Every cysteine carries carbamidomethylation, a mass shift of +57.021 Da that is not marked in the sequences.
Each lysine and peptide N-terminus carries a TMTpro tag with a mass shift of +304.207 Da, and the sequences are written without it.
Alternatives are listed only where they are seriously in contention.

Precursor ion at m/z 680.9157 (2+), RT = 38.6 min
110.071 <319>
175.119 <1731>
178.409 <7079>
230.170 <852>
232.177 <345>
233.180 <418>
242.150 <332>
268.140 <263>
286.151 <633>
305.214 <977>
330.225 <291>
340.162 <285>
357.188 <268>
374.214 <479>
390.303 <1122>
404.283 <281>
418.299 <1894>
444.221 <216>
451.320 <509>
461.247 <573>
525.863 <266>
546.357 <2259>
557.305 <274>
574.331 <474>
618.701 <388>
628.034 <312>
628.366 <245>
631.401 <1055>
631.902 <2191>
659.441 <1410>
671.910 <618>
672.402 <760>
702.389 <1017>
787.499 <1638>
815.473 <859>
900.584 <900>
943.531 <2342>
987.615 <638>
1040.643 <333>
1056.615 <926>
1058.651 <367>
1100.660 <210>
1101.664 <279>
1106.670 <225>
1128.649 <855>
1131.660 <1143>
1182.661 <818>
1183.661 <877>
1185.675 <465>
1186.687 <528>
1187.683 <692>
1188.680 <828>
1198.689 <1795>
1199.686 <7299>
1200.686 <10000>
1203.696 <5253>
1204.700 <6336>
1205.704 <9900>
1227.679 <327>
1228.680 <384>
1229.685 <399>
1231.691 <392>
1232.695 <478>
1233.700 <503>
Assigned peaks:
y1 +R: 175.119
y3 +AQ: 374.214
y4 +S: 461.247
y5 +L: 574.331
y6 +Q: 702.389
y7 +I: 815.473
y8 +Q: 943.531
b1 +L: 418.299
b2 +Q: 546.357
b3 +I: 659.441
b4 +Q: 787.499
b5 +L: 900.584
b6 +S: 987.615
b7 +A: 1058.651
y2-NH3: 286.151
y3-NH3: 357.188
y4-NH3: 444.221
y5-NH3: 557.305
b7-H2O: 1040.643
a1: 390.303
parent-H2O++: 671.910
parent-NH3++: 672.402
cleaved tag: 305.214
Proposed peptide: LQIQLSAQR - 0.99
Chemical formula: C53[13C]7H106N16[15N]2O17
Precursor mass error: +0.7 ppm
Cleavages seen: 8 of 8
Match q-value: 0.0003
From protein: Protein LRATD2 (LRATD2, Q96KN1)
Organism: Homo sapiens
Measured neutral mass: 1359.817 Da
Order not shown by the fragments: none

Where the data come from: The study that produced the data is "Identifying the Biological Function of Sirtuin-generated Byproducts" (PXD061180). Organism(s): Homo sapiens. Sample conditions: strain: HCT116; material: cell lysate; extract: soluble fraction after 48-58 °C heat gradient; multiplexed treatments: water control, O-acetyl-ADP-ribose, ADP-ribose, nicotinamide, NAD, AMP (1 mM each). Digestion enzyme: trypsin. Mass spectrometer: Orbitrap Fusion Lumos. Fragmentation method: HCD.